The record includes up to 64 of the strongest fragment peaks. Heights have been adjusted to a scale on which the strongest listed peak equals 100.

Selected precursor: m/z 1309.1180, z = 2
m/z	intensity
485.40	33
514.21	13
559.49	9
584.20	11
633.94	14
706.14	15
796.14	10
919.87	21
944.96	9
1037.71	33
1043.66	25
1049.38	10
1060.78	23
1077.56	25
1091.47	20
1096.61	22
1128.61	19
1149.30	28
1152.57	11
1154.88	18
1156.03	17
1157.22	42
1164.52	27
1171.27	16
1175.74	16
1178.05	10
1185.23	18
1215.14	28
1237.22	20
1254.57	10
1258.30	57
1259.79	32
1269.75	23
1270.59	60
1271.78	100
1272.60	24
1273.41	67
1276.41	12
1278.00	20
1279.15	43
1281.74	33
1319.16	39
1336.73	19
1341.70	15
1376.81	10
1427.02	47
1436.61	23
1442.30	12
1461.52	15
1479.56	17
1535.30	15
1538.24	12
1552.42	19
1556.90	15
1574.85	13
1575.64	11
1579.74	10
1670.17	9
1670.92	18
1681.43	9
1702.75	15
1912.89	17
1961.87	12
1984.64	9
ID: DGSIGFEELEQAALNSEDQVPPSGK (confidence 90%)
Formula: C111H173N29O44; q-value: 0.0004; Source protein: Xylose isomerase (KP509_03G048400, A0A8T2V7G7); Position in protein: 443-467; Organism: Ceratopteris richardii; Measured neutral mass: 2616.221 Da; Residues whose order the peaks leave open: D1-E7, E8-E10, Q11-A12, L14-N15, S16-Q19, P21-K25
Marked peaks:
485.40	33	y(5)
514.21	13	none
559.49	9	b(6)-H2O
584.20	11	y(6)
633.94	14	none
706.14	15	b(7)
796.14	10	none
919.87	21	none
944.96	9	none
1037.71	33	none
1043.66	25	y(10)
1049.38	10	none
1060.78	23	none
1077.56	25	b(10)
1091.47	20	none
1096.61	22	none
1128.61	19	none
1149.30	28	none
1152.57	11	none
1154.88	18	none
1156.03	17	none
1157.22	42	none
1164.52	27	none
1171.27	16	none
1175.74	16	none
1178.05	10	none
1185.23	18	none
1215.14	28	none
1237.22	20	none
1254.57	10	none
1258.30	57	none
1259.79	32	none
1269.75	23	none
1270.59	60	y(12)
1271.78	100	none
1272.60	24	none
1273.41	67	none
1276.41	12	none
1278.00	20	none
1279.15	43	none
1281.74	33	none
1319.16	39	none
1336.73	19	none
1341.70	15	y(13)
1376.81	10	none
1427.02	47	none
1436.61	23	none
1442.30	12	none
1461.52	15	none
1479.56	17	none
1535.30	15	none
1538.24	12	none
1552.42	19	none
1556.90	15	b(15)-H2O
1574.85	13	b(15)
1575.64	11	none
1579.74	10	none
1670.17	9	none
1670.92	18	none
1681.43	9	none
1702.75	15	none
1912.89	17	none
1961.87	12	none
1984.64	9	none

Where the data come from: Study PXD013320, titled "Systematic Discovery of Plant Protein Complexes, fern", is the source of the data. The sample material stems from Ceratopteris richardii. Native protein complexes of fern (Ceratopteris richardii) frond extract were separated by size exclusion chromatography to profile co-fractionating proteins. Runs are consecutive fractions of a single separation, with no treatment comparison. Recorded for this sample: run type: fraction series; material: frond extract; extract: native extract, size exclusion chromatography. The proteins were cleaved with trypsin. Which instrument? Orbitrap Fusion. MS2 resolution: low (0.5 m/z tolerance).